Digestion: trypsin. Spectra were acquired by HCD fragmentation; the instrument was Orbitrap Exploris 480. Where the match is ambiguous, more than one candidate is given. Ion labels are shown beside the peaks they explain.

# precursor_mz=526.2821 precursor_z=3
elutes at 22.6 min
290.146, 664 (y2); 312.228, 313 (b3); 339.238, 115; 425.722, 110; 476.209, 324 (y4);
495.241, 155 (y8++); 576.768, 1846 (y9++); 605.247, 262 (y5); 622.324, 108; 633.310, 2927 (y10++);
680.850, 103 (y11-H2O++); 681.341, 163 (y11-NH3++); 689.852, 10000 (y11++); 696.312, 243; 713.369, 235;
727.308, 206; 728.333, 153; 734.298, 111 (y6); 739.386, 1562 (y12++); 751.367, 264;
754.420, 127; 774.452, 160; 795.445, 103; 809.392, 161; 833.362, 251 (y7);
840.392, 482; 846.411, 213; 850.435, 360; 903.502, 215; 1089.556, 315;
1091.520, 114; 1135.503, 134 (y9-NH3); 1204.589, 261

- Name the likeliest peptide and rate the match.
  VVLLYRVEEGEDR, 99%

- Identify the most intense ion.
  At m/z 689.852 the ion is y11++, which denotes the last 11 residues (LLYRVEEGEDR), charge 2+.

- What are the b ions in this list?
  b3.

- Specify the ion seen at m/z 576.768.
  The signal at m/z 576.768 is annotated y9++: the last 9 residues (YRVEEGEDR), charge 2+.